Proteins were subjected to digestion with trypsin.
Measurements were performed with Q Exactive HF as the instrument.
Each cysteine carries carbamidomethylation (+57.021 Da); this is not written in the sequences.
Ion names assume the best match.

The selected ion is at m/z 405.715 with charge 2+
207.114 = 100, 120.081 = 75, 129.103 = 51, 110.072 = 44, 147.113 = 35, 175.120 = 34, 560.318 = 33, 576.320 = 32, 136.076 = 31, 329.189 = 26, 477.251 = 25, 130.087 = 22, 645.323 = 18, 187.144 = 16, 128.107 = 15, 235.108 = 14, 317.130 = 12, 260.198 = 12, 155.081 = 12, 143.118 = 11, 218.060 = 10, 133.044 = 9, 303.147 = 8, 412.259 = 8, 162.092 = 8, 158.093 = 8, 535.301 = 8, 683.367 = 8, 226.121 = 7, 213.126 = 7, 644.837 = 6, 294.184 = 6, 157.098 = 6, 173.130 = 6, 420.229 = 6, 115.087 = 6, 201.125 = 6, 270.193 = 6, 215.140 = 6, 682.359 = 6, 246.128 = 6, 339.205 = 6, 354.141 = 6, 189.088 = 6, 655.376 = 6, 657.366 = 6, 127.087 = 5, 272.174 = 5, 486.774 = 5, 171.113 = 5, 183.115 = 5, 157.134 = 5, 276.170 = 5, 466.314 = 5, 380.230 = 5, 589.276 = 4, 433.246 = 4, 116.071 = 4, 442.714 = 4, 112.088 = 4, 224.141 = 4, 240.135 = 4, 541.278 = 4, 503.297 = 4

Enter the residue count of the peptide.
Length: 7 residues.

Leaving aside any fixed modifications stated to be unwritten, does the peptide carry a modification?
No reportable modification.

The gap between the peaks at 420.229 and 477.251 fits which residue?
The step is 57.022; glycine (G) has residue mass 57.021 and matches it.

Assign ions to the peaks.
y1+ (147.113), y2+ (260.198), y3+ (420.229), y4+ (477.251), y5+ (576.320), b2+ (235.108), y1-H2O+ (129.103), y1-NH3+ (130.087), a2+ (207.114), VGC internal (317.130), imm. F (120.081), imm. C(cam) (133.044)

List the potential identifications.
SFVGCLK (confidence 95%)

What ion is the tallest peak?
m/z 207.114 represents a2+, namely the first 2 residues (SF), charge 1+, minus CO.